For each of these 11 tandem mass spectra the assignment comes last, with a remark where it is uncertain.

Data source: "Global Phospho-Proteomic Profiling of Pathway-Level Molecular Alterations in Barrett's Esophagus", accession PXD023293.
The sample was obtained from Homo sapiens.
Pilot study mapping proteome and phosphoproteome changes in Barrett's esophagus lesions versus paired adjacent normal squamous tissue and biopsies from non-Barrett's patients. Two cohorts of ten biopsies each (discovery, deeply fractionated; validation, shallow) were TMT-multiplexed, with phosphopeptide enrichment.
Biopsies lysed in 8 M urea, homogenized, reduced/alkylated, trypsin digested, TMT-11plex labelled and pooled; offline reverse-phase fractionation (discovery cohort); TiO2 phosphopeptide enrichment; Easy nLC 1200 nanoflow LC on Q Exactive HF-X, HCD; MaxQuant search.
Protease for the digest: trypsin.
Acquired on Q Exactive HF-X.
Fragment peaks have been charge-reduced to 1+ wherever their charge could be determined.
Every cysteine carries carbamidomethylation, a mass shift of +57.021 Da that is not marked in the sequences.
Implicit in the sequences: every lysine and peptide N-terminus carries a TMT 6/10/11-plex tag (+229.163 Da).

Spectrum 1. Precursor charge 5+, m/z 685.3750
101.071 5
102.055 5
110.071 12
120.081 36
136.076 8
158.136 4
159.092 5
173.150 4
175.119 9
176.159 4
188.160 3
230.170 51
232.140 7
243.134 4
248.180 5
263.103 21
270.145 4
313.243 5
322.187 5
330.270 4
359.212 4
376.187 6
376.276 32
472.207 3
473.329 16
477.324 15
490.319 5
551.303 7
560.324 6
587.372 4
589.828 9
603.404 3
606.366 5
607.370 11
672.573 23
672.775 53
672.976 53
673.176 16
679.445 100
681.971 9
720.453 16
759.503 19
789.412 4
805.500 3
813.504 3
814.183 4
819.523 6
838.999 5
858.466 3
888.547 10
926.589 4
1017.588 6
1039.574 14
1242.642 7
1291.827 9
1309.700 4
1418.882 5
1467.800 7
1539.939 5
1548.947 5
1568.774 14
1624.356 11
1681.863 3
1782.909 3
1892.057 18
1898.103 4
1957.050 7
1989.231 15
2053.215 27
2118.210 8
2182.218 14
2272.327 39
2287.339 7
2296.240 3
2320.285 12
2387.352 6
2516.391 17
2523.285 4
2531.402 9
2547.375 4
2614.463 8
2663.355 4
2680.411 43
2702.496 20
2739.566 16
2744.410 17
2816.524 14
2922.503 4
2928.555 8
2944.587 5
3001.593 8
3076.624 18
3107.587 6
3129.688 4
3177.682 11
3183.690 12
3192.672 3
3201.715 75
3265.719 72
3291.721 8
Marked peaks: 175.119 y1 +R | 759.503 y4 +INK | 888.547 y5 +E | 1017.588 y6 +E | 1309.700 y8 +YE | 2272.327 y12 | 2387.352 y13 +D | 2516.391 y14 +E | 2702.496 y16 +SV | 2928.555 y18-17 | 672.573 prec-64(5+) | 681.971 prec-17(5+) | 101.071 Q immonium | 102.055 E immonium | 120.081 F immonium | 136.076 Y immonium | 230.170 tag ion | 672.775 prec-64(5+) M+1 | 672.976 prec-64(5+) M+2 | 673.176 prec-64(5+) M+3
Potential peptides:
1. TM[Oxidation]QDSVEDFKTKYEEEINKR, probability 65%

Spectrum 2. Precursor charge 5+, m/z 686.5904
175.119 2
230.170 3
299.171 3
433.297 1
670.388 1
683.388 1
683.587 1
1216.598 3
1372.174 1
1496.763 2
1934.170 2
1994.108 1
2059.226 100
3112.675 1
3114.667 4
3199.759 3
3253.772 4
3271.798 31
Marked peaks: 1496.763 b9 | 230.170 tag ion
Potential peptides:
1. FSEENSKTDQNLGKAEEKTK, probability 60%

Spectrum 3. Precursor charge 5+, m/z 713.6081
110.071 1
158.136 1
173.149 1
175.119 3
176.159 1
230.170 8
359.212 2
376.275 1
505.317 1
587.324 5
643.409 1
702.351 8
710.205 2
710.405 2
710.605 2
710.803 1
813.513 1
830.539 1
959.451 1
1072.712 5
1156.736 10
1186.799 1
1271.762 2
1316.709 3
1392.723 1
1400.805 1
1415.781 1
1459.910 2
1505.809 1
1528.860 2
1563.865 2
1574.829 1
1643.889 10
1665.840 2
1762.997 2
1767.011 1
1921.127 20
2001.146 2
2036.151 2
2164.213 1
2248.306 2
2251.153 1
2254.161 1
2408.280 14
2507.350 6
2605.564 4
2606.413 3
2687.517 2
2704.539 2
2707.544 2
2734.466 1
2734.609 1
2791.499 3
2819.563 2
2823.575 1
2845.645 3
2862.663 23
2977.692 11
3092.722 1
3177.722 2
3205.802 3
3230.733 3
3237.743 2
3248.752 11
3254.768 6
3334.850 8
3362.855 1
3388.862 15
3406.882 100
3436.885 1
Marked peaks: 175.119 y1 +R | 830.539 y5 | 1156.736 y8 +VVQ | 1271.762 y9 +D | 1400.805 y10 +E | 1563.865 y11 +Y | 1921.127 y12 +K | 2036.151 y13 +D | 2248.306 y15 +VL | 2605.564 y16 +K | 2734.609 y17 +E | 2862.663 y18 +Q | 2977.692 y19 +D | 3092.722 y20 +D | 3205.802 y21 +L | 359.212 b1 +E | 587.324 b3 +LD | 702.351 b4 +D | 959.451 b6 +QE | 1316.709 b7 +K | 1415.781 b8 +V | 1528.860 b9 +L | 1643.889 b10 +D | 2001.146 b11 +K | 2164.213 b12 +Y | 2408.280 b14 +ED | 2507.350 b15 +V | 2606.413 b16 +V | 2734.466 b17 +Q | 2791.499 b18 +G | 643.409 y3-17 | 813.513 y5-17 | 2845.645 y18-17 | 710.205 prec-17(5+) | 230.170 tag ion | 710.405 prec-17(5+) M+1 | 710.605 prec-17(5+) M+2 | 710.803 prec-17(5+) M+3
Potential peptides:
1. ELDDQEKVLDKYEDVVQGLQKR, probability 99%

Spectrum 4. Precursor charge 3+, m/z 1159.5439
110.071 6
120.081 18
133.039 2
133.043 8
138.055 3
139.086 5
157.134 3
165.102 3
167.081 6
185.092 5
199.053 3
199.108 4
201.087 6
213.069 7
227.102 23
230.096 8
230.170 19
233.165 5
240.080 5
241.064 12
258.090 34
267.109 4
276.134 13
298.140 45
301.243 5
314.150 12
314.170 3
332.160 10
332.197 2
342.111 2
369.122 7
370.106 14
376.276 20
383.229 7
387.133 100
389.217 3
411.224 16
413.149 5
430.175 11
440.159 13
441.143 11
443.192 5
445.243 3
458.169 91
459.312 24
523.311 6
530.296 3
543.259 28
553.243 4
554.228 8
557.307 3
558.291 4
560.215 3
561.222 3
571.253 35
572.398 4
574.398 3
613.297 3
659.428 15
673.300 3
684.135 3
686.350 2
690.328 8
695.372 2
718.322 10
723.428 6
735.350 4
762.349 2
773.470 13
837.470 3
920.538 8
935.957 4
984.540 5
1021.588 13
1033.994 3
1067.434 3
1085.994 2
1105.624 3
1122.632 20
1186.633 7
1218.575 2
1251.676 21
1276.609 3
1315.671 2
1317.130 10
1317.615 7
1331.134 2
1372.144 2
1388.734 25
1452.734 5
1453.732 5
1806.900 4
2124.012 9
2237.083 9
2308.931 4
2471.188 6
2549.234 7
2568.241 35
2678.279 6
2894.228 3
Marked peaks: none made
Potential peptides: unidentified

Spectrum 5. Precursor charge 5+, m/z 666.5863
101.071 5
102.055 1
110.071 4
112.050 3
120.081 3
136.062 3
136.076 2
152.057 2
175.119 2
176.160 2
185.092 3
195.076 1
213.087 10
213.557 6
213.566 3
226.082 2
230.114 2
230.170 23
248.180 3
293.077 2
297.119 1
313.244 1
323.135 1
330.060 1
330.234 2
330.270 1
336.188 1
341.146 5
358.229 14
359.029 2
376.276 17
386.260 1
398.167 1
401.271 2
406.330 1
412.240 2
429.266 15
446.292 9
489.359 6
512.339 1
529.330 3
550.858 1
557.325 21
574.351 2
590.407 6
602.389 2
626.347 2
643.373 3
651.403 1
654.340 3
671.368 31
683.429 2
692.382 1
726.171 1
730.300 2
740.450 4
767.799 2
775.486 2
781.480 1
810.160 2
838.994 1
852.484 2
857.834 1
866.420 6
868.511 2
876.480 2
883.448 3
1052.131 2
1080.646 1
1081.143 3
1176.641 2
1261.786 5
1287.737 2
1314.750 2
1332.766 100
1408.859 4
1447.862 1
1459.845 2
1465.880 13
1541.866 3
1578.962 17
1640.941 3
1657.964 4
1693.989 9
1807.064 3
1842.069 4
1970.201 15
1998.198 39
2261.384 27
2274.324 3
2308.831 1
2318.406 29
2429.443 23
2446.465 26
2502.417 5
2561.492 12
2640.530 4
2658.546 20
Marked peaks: 376.276 y1 +K | 489.359 y2 +I | 590.407 y3 +T | 775.486 y5 +GQ | 1261.786 y7 +KE | 1408.859 y8 +F | 1465.880 y9 +G | 1578.962 y10 +L | 1693.989 y11 +D | 1807.064 y12 +L | 2261.384 y14 +PK | 2318.406 y15 +G | 2446.465 y16 +Q | 2561.492 y17 +D | 2658.546 y18 +P | 358.229 b1 +Q | 429.266 b2 +A | 557.325 b3 +Q | 671.368 b4 +N | 883.448 b6 +PD | 1447.862 y9-18 | 2429.443 y16-17 | 2640.530 y18-18 | 412.240 b2-17 | 654.340 b4-17 | 866.420 b6-17 | 330.234 a1 | 401.271 a2 | 529.330 a3 | 643.373 a4 | 185.092 internal PD-28 | 213.087 internal PD | 230.114 internal QT | 341.146 internal PDQ | 398.167 internal PDQG | 512.339 internal GPK | 683.429 internal PKLD | 101.071 Q immonium | 102.055 E immonium | 120.081 F immonium | 230.170 tag ion
Potential peptides:
1. QAQNPDQGPKLDLGFKEGQTIK, probability 99%

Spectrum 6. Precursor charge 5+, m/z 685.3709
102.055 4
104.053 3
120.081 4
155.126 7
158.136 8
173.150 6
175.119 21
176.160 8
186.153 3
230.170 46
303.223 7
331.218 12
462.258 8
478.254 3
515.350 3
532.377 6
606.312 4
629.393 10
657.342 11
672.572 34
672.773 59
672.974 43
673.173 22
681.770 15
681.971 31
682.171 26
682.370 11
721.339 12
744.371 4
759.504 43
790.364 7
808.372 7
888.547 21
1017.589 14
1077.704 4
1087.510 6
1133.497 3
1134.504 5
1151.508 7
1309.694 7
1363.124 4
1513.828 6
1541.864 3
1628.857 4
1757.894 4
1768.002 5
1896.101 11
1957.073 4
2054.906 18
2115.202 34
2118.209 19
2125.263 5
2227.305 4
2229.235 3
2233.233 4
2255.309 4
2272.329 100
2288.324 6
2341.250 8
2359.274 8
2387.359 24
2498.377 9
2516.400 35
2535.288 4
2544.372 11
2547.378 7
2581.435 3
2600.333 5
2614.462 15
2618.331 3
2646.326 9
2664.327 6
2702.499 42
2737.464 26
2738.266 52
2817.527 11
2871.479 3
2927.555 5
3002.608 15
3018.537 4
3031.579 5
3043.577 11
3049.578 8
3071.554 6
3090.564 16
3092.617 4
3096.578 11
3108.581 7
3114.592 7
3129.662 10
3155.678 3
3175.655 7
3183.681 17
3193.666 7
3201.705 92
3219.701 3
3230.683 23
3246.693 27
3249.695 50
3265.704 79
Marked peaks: 175.119 y1 +R | 532.377 y2 +K | 759.504 y4 +IN | 888.547 y5 +E | 1017.589 y6 +E | 1309.694 y8 +YE | 1768.002 y10 +TK | 2125.263 y11 +K | 2272.329 y12 +F | 2387.359 y13 +D | 2516.400 y14 +E | 2702.499 y16 +SV | 2817.527 y17 +D | 3092.617 y19 +M[Oxidation]Q | 331.218 b1 +T | 478.254 b2 +M[Oxidation] | 606.312 b3 +Q | 721.339 b4 +D | 808.372 b5 +S | 1151.508 b8 +VED | 2535.288 b15 | 2664.327 b16 +E | 515.350 y2-17 | 629.393 y3-17 | 2255.309 y12-17 | 2498.377 y14-18 | 2927.555 y18-18 | 657.342 b4-64 | 744.371 b5-64 | 790.364 b5-18 | 1087.510 b8-64 | 1133.497 b8-18 | 2600.333 b16-64 | 2646.326 b16-18 | 3230.683 b19-18 | 303.223 a1 | 672.572 prec-64(5+) | 681.770 prec-18(5+) | 681.971 prec-17(5+) | 102.055 E immonium | 104.053 M immonium | 120.081 F immonium | 230.170 tag ion | 672.773 prec-64(5+) M+1 | 672.974 prec-64(5+) M+2 | 673.173 prec-64(5+) M+3 | 682.171 prec-17(5+) M+1 | 682.370 prec-17(5+) M+2 | 1134.504 b8-18 M+1
Potential peptides:
1. TM[Oxidation]QDSVEDFKTKYEEEINKR, probability 99%

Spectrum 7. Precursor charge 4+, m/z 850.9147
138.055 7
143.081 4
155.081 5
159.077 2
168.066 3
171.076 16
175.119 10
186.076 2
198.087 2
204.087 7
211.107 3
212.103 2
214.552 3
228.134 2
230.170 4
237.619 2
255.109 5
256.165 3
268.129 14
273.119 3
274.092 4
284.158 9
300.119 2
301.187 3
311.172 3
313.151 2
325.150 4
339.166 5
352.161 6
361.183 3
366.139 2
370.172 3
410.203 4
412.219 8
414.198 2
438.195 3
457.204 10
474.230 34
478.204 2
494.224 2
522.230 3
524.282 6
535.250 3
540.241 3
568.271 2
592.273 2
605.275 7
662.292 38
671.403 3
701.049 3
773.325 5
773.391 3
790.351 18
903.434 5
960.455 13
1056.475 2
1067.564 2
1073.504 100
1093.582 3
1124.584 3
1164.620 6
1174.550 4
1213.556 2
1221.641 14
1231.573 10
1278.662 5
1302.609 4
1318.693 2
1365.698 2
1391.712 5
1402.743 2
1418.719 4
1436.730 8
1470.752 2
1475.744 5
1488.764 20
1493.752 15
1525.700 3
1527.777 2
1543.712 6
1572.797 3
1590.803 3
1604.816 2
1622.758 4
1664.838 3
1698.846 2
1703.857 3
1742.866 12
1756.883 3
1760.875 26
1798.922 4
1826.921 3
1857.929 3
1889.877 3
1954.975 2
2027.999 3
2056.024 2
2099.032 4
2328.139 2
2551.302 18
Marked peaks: none made
Potential peptides: unknown

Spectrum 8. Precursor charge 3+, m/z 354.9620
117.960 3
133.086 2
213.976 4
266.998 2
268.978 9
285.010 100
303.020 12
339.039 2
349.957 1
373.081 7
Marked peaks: none made
Potential peptides: unassigned

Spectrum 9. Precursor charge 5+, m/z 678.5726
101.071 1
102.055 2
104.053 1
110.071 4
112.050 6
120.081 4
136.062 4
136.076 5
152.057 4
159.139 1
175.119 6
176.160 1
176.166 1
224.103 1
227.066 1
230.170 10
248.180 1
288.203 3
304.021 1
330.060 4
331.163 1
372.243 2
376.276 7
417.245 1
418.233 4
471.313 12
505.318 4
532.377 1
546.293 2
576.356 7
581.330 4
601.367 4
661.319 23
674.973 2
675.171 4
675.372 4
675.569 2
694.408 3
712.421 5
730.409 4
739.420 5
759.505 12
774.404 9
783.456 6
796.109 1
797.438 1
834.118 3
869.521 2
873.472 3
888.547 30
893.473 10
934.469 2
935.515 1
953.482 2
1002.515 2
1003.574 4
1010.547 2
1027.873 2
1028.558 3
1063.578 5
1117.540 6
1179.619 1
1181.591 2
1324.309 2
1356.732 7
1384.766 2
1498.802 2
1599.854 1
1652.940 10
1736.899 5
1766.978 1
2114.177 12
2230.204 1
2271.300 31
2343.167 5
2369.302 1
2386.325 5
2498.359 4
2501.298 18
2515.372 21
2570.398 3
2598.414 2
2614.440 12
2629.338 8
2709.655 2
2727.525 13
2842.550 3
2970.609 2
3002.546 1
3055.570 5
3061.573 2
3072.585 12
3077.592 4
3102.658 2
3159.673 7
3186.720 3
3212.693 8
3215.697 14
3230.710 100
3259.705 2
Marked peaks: 175.119 y1 +R | 888.547 y5 | 1003.574 y6 +D | 1063.578 y15(2+) | 2230.204 b17 | 2386.325 b18 +R | 796.109 b18(3+) | 2501.298 b19 +D | 2614.440 b20 +I | 694.408 y9-18(2+) | 674.973 prec-18(5+) | 675.171 prec-17(5+) | 101.071 Q immonium | 102.055 E immonium | 104.053 M immonium | 110.071 H immonium | 120.081 F immonium | 230.170 tag ion | 675.372 prec-17(5+) M+1 | 675.569 prec-17(5+) M+2
Potential peptides:
1. NFLFRPTSANMLQHPFVRDIKNER, probability 30%

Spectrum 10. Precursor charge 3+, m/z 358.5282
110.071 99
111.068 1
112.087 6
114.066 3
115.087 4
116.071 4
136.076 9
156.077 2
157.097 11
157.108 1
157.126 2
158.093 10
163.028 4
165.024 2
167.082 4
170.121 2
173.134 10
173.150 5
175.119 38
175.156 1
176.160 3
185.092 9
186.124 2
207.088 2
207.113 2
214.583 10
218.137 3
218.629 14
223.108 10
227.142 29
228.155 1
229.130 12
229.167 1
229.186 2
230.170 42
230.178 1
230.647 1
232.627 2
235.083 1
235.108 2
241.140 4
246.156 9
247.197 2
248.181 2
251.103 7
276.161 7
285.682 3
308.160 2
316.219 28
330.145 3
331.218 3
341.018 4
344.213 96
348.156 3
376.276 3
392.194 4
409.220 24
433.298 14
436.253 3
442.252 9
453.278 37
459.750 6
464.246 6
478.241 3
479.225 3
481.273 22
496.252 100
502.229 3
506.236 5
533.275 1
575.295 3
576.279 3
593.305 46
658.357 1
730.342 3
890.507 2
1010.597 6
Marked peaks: 175.119 y1 +R | 246.156 y2 +A | 409.220 y3 +Y | 496.252 y4 +S | 593.305 y5 +P | 344.213 b1 +N | 481.273 b2 +H | 241.140 b2(2+) | 157.108 y1-18 | 158.093 y1-17 | 229.130 y2-17 | 392.194 y3-17 | 478.241 y4-18 | 479.225 y4-17 | 575.295 y5-18 | 576.279 y5-17 | 464.246 b2-17 | 232.627 b2-17(2+) | 316.219 a1 | 453.278 a2 | 157.097 internal PS-28 | 167.082 internal PS-18 | 185.092 internal PS | 207.113 internal YA-28 | 223.108 internal SY-28 | 235.108 internal YA | 251.103 internal SY | 330.145 internal PSY-18 | 348.156 internal PSY | 110.071 H immonium | 112.087 R-17 immonium | 136.076 Y immonium | 230.170 tag ion
Potential peptides:
1. NHPSYAR, probability 95%

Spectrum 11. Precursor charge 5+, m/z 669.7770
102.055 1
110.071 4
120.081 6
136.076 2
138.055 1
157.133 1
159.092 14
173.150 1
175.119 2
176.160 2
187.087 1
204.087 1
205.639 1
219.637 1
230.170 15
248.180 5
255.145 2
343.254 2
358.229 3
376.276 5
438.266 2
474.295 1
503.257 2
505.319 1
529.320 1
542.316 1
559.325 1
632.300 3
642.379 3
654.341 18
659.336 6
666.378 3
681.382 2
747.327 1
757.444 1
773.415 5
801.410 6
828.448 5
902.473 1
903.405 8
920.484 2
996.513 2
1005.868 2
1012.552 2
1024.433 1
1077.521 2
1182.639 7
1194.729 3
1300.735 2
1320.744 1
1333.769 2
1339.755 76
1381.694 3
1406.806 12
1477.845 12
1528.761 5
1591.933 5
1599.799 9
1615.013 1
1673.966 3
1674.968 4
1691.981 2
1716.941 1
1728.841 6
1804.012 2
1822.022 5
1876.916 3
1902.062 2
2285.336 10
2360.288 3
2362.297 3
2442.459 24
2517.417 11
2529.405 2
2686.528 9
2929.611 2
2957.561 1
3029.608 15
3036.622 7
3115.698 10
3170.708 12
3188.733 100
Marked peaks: 376.276 y1 +K | 681.382 y4 +SSM | 828.448 y5 +F | 1300.735 y7 +KD | 2442.459 y13 | 2686.528 y15 +ED | 2929.611 y17 +QD | 659.336 b3 +WQD | 903.405 b5 +ED | 2517.417 b13 | 666.378 prec-17(5+) | 102.055 E immonium | 120.081 F immonium | 159.092 W immonium | 230.170 tag ion
Potential peptides:
1. WQDEDGKKQLEKDFSSMK, probability 90%